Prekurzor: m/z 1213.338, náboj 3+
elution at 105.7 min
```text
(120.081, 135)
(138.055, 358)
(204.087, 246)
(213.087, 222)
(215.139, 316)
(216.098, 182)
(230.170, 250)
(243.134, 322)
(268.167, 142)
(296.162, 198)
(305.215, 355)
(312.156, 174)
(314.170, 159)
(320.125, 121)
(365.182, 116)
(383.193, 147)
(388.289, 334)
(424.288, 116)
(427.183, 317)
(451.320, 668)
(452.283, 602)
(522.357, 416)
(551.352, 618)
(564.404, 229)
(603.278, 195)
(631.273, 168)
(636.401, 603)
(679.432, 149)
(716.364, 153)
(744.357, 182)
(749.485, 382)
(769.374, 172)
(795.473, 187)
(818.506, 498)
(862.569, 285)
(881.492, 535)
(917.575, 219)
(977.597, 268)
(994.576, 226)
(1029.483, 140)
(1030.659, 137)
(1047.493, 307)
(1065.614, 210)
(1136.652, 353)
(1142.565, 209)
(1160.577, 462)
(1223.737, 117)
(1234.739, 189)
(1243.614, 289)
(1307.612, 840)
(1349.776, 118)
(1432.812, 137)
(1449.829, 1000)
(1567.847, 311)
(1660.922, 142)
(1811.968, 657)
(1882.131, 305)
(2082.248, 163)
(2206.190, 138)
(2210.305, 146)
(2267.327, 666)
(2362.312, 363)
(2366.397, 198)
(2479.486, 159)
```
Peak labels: 451.320 -> y1, 522.357 -> y2, 636.401 -> y3, 749.485 -> y4, 862.569 -> y5, 977.597 -> y6, 1223.737 -> y8, 1449.829 -> y10, 1882.131 -> y11, 2082.248 -> y13, 2210.305 -> y15, 2267.327 -> y16, 2366.397 -> y17, 2479.486 -> y18, 243.134 -> b2, 314.170 -> b3, 1432.812 -> y10-NH3, 296.162 -> b3-H2O, 383.193 -> b4-H2O, 215.139 -> a2, 216.098 -> internal GAS, 312.156 -> internal PDV, 320.125 -> internal DGF, 427.183 -> internal PDVD, 631.273 -> internal PDVDGF, 120.081 -> imm(F), 305.215 -> whole tag
First choice: ELASQPDVDGFLVGGASLK[+304.2071]PEFVDIINAK[+304.2071]
Match confidence: very high, 99%
Modified residues: a TMTpro tag on K19 and a TMTpro tag on K29 | Elemental formula: C153[13C]14H267N35[15N]4O50 | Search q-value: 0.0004 | Stretches of unproven order: E1-L2, S4-F11, G15-A16, S17-L18, P20-E21, F22-V23

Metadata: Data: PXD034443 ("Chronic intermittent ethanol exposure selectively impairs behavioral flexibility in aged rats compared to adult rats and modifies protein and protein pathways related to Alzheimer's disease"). The sample material stems from Rattus norvegicus. Conditions of this sample: material: hippocampus; time: young adult (8 weeks old at start); tmt mix: ethanol gavage and water gavage rats; fraction: 3. The digest was prepared with trypsin. Mass spectrometer used: Q Exactive HF.